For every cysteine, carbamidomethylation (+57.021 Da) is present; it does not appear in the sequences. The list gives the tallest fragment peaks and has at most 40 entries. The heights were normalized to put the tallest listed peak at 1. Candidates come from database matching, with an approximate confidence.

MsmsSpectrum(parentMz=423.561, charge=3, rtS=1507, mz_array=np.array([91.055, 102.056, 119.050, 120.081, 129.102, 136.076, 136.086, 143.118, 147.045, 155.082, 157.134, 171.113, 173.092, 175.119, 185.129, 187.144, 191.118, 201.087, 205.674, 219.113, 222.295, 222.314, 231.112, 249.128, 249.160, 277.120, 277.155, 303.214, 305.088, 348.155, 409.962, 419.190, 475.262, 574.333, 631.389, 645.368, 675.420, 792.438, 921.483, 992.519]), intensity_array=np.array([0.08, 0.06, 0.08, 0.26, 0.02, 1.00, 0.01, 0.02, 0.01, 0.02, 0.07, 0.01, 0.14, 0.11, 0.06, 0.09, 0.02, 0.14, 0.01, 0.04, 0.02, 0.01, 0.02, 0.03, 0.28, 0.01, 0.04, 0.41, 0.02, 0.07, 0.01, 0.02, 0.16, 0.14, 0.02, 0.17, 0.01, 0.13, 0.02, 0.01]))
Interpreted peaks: 175.12 (y1+), 303.21 (y2+), 475.26 (y4+), 574.33 (y5+), 645.37 (y6+), 792.44 (y7+), 921.48 (y8+), 992.52 (y9+), 277.16 (b2+), 249.16 (a2+), 143.12 (int AV-CO), 157.13 (int LA-CO), 171.11 (int AV), 173.09 (int AE-CO), 185.13 (int LA), 191.12 (int FA-CO), 201.09 (int AE), 219.11 (int FA), 277.12 (int EF), 348.16 (int AEF), 419.19 (int AEFA), 102.06 (imm(E)), 120.08 (imm(F)), 136.08 (imm(Y))
Assignment: YLAEFAVGDKR
How sure: very high
Mods: none
Theoretical neutral mass: 1267.6561 Da
Bond coverage: 8 of 10
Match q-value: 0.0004
Protein's organism: Sordaria macrospora
Measured neutral mass: 1267.661 Da

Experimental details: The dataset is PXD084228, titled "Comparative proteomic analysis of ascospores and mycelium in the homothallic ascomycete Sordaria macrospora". Origin (species): Sordaria macrospora. Conditions of this sample: genotype: wild type; medium: SWG medium. enzyme=trypsin. The spectra come from Q Exactive HF, and fragmentation was by HCD.